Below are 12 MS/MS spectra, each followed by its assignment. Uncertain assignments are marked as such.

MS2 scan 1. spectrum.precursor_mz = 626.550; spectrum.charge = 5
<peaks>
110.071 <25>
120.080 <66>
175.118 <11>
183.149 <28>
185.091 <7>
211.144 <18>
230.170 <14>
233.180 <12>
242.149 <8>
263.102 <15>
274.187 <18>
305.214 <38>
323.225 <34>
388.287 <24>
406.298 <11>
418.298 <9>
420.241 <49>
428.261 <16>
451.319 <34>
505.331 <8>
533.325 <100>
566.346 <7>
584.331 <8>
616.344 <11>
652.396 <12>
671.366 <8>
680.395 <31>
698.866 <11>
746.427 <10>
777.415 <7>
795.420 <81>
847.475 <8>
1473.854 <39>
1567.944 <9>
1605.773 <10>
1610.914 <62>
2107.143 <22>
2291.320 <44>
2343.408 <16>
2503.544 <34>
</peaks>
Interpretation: [+304.2071]-DLFDPIIQ[+0.9840]DRHGGYK[+304.2071]PTDK[+304.2071] (good, 85%)
PTMs: a TMTpro tag on the N-terminus, deamidation on Q8, a TMTpro tag on K15 and a TMTpro tag on K19
Species: Mus musculus
Observed mass: 3127.714 Da
Interpreted peaks: 533.325 is b2 | 795.420 is b4 | 120.080 is immonium F | 1610.914 is y9 | 420.241 is b1 | 1473.854 is y8 | 305.214 is cleaved tag | 451.319 is y1 | 680.395 is b3 | 183.149 is int(PI-28) | 110.071 is immonium H | 2107.143 is y13-17 | 211.144 is int(PI) | 263.102 is int(FD) | 652.396 is a3 | 746.427 is y14^3 | 505.331 is a2 | 777.415 is b4-18 | 566.346 is y2

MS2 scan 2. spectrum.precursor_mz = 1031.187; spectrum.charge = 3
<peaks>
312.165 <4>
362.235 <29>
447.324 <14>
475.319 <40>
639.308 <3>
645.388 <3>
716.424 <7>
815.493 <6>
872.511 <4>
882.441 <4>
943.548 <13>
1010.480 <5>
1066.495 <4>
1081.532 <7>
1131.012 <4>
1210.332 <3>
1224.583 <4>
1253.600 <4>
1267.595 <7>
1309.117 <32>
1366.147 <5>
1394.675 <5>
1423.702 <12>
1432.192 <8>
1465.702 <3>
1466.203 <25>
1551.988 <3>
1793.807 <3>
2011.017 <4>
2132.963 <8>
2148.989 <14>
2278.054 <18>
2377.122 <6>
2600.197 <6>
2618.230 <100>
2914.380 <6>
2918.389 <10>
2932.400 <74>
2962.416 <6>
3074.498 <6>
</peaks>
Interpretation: [+304.2071]-GIP[+15.9949]GAVGAP[+15.9949]GPAGASGDRGEAGAAGPSGP[+15.9949]AGPR (speculative, 20%); or [+304.2071]-GIP[+15.9949]GAVGAP[+15.9949]GPAGASGDRGEAGAAGP[+15.9949]SGPAGPR (speculative, 15%)
The site of the modification is ambiguous.
Observed mass: 3090.539 Da
Interpreted peaks (top candidate): 475.319 is b2 | 1309.117 is y31^2 | 362.235 is b1 | 447.324 is a2 | 2148.989 is y25 | 943.548 is b8 | 1423.702 is y16 | 1081.532 is y13 | 716.424 is b5 | 1267.595 is y15 | 815.493 is b6 | 2600.197 is y31-17 | 2011.017 is b20 | 882.441 is y10 | 1066.495 is y25-17^2 | 312.165 is y3-17 | 872.511 is b7 | 1793.807 is y21-17 | 645.388 is b4

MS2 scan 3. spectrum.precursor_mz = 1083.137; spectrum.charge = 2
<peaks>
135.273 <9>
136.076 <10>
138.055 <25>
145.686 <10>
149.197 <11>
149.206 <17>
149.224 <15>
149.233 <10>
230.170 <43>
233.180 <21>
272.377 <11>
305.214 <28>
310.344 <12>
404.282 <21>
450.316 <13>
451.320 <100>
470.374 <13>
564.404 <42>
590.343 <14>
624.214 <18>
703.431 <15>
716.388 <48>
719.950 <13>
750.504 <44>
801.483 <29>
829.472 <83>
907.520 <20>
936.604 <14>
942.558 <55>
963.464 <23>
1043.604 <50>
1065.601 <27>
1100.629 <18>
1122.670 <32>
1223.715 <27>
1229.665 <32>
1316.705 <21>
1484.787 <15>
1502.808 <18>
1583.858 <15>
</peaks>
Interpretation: [+304.2071]-VD[-18.0106]QSILTGESVSVIK[+304.2071] (fair, 65%); or [+304.2071]-VDQS[-18.0106]ILTGESVSVIK[+304.2071] (speculative, 25%)
The site of the modification is ambiguous.
Observed mass: 2164.259 Da
Interpreted peaks (top candidate): 451.320 is y1 | 829.472 is b5 | 942.558 is b6 | 1043.604 is b7 | 716.388 is b4 | 750.504 is y4 | 564.404 is y2 | 1122.670 is y8 | 1229.665 is b9 | 801.483 is a5 | 305.214 is cleaved tag | 1223.715 is y9 | 404.282 is b1 | 1316.705 is b10 | 1502.808 is b12 | 1100.629 is b8 | 1583.858 is b13-18 | 1484.787 is b12-18 | 936.604 is y6

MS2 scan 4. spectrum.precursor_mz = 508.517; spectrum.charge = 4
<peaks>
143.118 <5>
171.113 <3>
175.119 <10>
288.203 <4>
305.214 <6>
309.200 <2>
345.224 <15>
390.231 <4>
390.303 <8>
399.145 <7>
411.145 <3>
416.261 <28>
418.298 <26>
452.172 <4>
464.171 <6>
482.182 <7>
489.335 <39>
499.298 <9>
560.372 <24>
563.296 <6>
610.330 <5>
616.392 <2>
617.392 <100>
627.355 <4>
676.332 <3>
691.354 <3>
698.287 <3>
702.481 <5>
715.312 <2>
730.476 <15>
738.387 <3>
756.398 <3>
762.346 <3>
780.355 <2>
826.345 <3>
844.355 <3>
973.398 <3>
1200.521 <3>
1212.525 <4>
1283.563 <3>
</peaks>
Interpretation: [+304.2071]-LAAGLAGSLEEQM[+15.9949]AGLR, carrying an aluminium ion in place of three protons (+23.958 Da) at an undetermined site (good, 85%)
Species: Mus musculus
Observed mass: 2030.039 Da
Interpreted peaks: 617.392 is b4 | 489.335 is b2 | 416.261 is y4 | 418.298 is b1 | 560.372 is b3 | 730.476 is b5 | 345.224 is y3 | 175.119 is y1 | 499.298 is y5-64 | 390.303 is a1 | 563.296 is y5 | 305.214 is cleaved tag | 143.118 is int(GL-28) | 702.481 is a5 | 627.355 is y6-64 | 1212.525 is y11-18 | 288.203 is y2 | 411.145 is int(GSLE[+23.9581]) | 756.398 is y7-64 | 973.398 is y8 | 1283.563 is y12-18 | 171.113 is int(GL) | 691.354 is y6

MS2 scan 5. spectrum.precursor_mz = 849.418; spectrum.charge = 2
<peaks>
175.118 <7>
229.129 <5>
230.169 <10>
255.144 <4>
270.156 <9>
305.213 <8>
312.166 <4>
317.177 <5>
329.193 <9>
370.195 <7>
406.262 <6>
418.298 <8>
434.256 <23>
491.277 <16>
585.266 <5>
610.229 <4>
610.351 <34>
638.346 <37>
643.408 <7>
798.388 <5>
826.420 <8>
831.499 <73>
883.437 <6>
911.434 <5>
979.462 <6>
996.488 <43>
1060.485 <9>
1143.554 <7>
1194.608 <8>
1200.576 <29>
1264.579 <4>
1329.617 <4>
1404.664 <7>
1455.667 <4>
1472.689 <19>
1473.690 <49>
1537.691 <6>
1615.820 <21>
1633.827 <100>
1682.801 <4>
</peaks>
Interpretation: [+304.2071]-EGFP[+15.9949]GPP[+15.9949]GFM[+15.9949]GPR (speculative, 25%); or [+304.2071]-EGFP[+15.9949]GP[+15.9949]P[+15.9949]GFMGPR (speculative, 10%)
The site of the modification is ambiguous.
Observed mass: 1696.821 Da
Interpreted peaks (top candidate): 996.488 is y10-64 | 638.346 is b3 | 610.351 is a3 | 1200.576 is y12-64 | 434.256 is b1 | 491.277 is b2 | 1060.485 is y10 | 329.193 is y3 | 826.420 is y8-64 | 305.213 is cleaved tag | 175.118 is y1 | 1143.554 is y11-64 | 406.262 is a1 | 883.437 is y9-64 | 585.266 is int(P[+15.9949]GPP[+15.9949]GF) | 312.166 is y3-17 | 255.144 is y2-17 | 1264.579 is y12

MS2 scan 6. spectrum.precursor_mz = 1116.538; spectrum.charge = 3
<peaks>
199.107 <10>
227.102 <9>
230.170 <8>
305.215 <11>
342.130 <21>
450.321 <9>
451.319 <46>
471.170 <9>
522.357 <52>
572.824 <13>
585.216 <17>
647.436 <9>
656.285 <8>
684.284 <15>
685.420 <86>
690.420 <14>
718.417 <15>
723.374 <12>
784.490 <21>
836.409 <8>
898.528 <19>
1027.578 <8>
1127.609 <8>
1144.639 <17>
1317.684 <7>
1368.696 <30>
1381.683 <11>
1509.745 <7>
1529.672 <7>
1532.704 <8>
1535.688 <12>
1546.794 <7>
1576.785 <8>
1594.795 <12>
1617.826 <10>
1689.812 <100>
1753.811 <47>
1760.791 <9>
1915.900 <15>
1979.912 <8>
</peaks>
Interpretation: [+304.2071]-QREPTM[+15.9949]QW[+3.9949]QEDPEPEDENVYAK[+304.2071] (fair, 75%); or [+304.2071]-QREP[+15.9949]TMQW[+3.9949]QEDPEPEDENVYAK[+304.2071] (speculative, 10%)
The site of the modification is ambiguous.
Species: Mus musculus
Observed mass: 3346.592 Da
Interpreted peaks (top candidate): 1689.812 is b11-64 | 685.420 is y3 | 522.357 is y2 | 1753.811 is b11 | 451.319 is y1 | 1368.696 is y9 | 342.130 is int(EDP) | 784.490 is y4 | 898.528 is y5 | 585.216 is int(PEDEN) | 1915.900 is b13-64 | 684.284 is int(PEDENV) | 718.417 is b3 | 690.420 is a3 | 1594.795 is y11 | 1381.683 is b8 | 305.215 is cleaved tag | 199.107 is int(PT) | 471.170 is int(EDPE) | 227.102 is int(EP) | 1576.785 is y11-18 | 1979.912 is b13 | 1027.578 is y6 | 1127.609 is b7-64 | 1317.684 is b8-64 | 1509.745 is b9

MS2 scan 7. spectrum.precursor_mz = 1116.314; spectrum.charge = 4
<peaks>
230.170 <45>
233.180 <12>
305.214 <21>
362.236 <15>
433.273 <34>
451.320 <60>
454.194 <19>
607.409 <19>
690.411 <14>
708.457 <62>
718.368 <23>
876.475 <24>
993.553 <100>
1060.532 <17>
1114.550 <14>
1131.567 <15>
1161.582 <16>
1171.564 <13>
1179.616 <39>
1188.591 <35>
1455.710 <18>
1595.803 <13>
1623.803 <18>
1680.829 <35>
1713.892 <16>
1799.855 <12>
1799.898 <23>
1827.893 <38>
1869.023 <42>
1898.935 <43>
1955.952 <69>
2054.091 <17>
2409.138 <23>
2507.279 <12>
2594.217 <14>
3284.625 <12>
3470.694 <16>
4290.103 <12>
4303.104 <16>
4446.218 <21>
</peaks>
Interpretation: [+304.2071]-GAP[+15.9949]GDRGEAGPP[+15.9949]GPAGFAGP[+15.9949]P[+15.9949]GADGQP[+15.9949]GAK[+304.2071]GEP[+15.9949]GDTGVK[+304.2071] (speculative, 35%)
Observed mass: 4461.227 Da
Interpreted peaks: 993.553 is y7 | 1955.952 is b19 | 708.457 is y4 | 451.320 is y1 | 1898.935 is b18 | 1179.616 is y9 | 1827.893 is b17 | 1188.591 is b10 | 1680.829 is b16 | 433.273 is b2 | 718.368 is b5 | 1799.898 is a17 | 305.214 is cleaved tag | 607.409 is y3 | 1455.710 is b13 | 1623.803 is b15 | 1060.532 is b8 | 1131.567 is b9 | 362.236 is b1 | 690.411 is int(AK[+304.2071]GE) | 1114.550 is b9-17 | 1171.564 is b10-17 | 1595.803 is a15 | 2507.279 is y20

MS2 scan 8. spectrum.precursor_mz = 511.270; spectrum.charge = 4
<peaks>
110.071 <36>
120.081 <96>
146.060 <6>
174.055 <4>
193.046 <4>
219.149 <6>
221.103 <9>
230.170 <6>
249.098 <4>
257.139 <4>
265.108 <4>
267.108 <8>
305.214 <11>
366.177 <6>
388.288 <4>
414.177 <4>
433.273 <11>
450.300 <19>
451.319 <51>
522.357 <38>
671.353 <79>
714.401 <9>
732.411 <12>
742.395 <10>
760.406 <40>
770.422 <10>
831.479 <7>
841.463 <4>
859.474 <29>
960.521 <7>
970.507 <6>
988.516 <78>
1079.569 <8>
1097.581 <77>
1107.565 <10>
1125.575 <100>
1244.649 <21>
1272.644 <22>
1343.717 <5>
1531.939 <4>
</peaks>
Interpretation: [+304.2071]-QW[+3.9949]HVEHFVC[+45.9877]AK[+304.2071] (tentative, 40%)
Observed mass: 2041.051 Da
Interpreted peaks: 1125.575 is b6 | 120.081 is immonium F | 671.353 is y3 | 988.516 is b5 | 1097.581 is a6 | 451.319 is y1 | 760.406 is b3 | 522.357 is y2 | 110.071 is immonium H | 859.474 is b4 | 1272.644 is b7 | 1244.649 is a7 | 732.411 is a3 | 433.273 is b1 | 305.214 is cleaved tag | 1107.565 is b6-18 | 742.395 is b3-18 | 770.422 is y4 | 267.108 is int(EH) | 960.521 is a5 | 831.479 is a4 | 366.177 is int(HVE) | 970.507 is b5-18 | 414.177 is int(EHF) | 249.098 is int(EH-18) | 841.463 is b4-18

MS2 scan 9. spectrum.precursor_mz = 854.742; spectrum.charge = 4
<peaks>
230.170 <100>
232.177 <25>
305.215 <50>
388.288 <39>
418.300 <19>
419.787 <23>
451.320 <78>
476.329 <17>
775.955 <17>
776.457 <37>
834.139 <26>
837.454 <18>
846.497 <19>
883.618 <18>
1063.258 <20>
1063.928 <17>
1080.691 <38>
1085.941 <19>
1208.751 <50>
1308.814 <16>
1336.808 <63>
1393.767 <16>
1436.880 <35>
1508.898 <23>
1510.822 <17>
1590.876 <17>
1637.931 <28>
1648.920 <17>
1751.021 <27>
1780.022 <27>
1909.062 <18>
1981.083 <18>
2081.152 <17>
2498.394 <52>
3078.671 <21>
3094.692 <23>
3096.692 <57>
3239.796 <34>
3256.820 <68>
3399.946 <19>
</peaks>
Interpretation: [+304.2071]-TK[+304.2071]LEQQVDDLEGSLE[-18.0106]QEK[+304.2071]K[+304.2071] (speculative, 30%); or [+304.2071]-TK[+304.2071]LEQQVDDLEGSLEQE[-18.0106]K[+304.2071]K[+304.2071] (speculative, 30%); or [+304.2071]-TK[+304.2071]LEQQVDDLEGS[-18.0106]LEQEK[+304.2071]K[+304.2071] (speculative, 15%)
The site of the modification is ambiguous.
Observed mass: 3414.939 Da
Interpreted peaks (top candidate): 451.320 is y1 | 1336.808 is b6 | 1208.751 is b5 | 305.215 is cleaved tag | 1080.691 is b4 | 1637.931 is y9 | 1751.021 is y10 | 1508.898 is y8 | 419.787 is b2^2 | 1981.083 is y12 | 883.618 is y2 | 775.955 is b8^2 | 476.329 is b3^2 | 1308.814 is a6

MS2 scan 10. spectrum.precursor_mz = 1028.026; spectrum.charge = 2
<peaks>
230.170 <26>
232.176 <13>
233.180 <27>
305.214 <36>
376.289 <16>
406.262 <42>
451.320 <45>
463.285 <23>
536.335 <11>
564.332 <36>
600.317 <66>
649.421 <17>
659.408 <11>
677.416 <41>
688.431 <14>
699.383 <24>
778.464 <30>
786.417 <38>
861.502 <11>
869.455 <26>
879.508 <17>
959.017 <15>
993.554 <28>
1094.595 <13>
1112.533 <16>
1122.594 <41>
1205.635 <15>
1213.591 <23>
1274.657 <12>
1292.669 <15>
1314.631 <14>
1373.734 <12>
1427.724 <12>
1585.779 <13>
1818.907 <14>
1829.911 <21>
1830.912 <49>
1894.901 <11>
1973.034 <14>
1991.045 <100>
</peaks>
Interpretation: [+304.2071]-TGTLTTNQ[+0.9840]M[+15.9949]SVC[+45.9877]K[+304.2071] (good, 85%)
Species: Mus musculus
Observed mass: 2054.037 Da
Interpreted peaks: 600.317 is y2 | 451.320 is y1 | 406.262 is b1 | 1122.594 is b8 | 677.416 is b4 | 786.417 is y4 | 564.332 is b3 | 305.214 is cleaved tag | 778.464 is b5 | 993.554 is b7 | 869.455 is y5-64 | 699.383 is y3 | 463.285 is b2 | 1213.591 is y8-64 | 879.508 is b6 | 649.421 is a4 | 1112.533 is y7-64 | 1292.669 is b10-64 | 1205.635 is b9-64 | 1314.631 is y9-64 | 1585.779 is y12-64 | 1094.595 is a8 | 1427.724 is y10-64 | 861.502 is b6-18 | 536.335 is a3 | 659.408 is b4-18

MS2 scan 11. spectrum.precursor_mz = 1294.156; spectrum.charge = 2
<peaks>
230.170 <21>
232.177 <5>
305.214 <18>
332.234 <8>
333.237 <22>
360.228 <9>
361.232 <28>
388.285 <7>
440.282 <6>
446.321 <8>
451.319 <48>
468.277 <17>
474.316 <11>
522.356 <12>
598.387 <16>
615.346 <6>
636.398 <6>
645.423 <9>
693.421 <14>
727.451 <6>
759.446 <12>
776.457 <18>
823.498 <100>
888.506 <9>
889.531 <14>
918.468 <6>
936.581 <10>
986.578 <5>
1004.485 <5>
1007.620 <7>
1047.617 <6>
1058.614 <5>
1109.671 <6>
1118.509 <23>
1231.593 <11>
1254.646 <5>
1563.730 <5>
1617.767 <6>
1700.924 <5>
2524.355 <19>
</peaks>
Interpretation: [+304.2071]-YFD[-18.0106]SFGDLSSASAIM[+15.9949]GNAK[+304.2071] (speculative, 35%); or [+304.2071]-YFDSFGD[-18.0106]LSSASAIM[+15.9949]GNAK[+304.2071] (speculative, 35%); or [+304.2071]-YFDS[-18.0106]FGDLSSASAIM[+15.9949]GNAK[+304.2071] (speculative, 15%)
The site of the modification is ambiguous.
Observed mass: 2586.297 Da
Interpreted peaks (top candidate): 451.319 is y1 | 1118.509 is b7 | 305.214 is cleaved tag | 776.457 is y5-64 | 468.277 is b1 | 693.421 is y4 | 522.356 is y2 | 1231.593 is b8 | 440.282 is a1 | 1047.617 is y8-64 | 615.346 is b2 | 636.398 is y3 | 1563.730 is b12

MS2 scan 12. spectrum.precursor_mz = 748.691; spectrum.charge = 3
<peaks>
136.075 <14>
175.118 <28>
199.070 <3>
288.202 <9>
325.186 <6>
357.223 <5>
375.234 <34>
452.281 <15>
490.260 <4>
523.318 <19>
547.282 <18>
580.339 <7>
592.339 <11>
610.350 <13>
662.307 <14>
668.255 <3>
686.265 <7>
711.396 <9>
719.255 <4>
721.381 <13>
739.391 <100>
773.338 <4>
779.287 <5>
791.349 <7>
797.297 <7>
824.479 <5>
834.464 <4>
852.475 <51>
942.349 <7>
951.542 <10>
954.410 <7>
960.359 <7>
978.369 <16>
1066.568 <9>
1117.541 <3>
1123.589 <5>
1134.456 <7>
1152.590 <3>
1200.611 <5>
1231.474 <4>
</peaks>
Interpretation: [+304.2071]-FASEIVDTVYEDGDSIR plus an aluminium ion in place of three protons (+23.958 Da), site not determined (good, 90%)
Species: Mus musculus
Observed mass: 2243.051 Da
Interpreted peaks: 739.391 is b4 | 852.475 is b5 | 375.234 is y3 | 175.118 is y1 | 523.318 is b2 | 547.282 is y5 | 978.369 is y8 | 452.281 is b1 | 662.307 is y6 | 136.075 is immonium Y | 721.381 is b4-18 | 610.350 is b3 | 592.339 is b3-18 | 951.542 is b6 | 288.202 is y2 | 711.396 is a4 | 1066.568 is b7 | 960.359 is y8-18 | 797.297 is y7-18 | 357.223 is y3-18 | 824.479 is a5 | 834.464 is b5-18 | 490.260 is y4

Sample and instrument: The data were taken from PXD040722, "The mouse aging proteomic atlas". Taxonomy: Mus musculus. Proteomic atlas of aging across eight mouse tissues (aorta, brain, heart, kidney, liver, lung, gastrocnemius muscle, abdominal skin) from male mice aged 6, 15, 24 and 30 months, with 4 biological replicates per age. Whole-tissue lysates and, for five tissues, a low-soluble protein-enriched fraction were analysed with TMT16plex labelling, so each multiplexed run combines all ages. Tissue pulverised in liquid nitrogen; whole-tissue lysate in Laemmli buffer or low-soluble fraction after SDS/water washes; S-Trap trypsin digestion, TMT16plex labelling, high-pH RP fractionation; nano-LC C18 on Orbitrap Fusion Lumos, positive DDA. Proteolysis: trypsin. For these measurements the instrument was Orbitrap Fusion Lumos.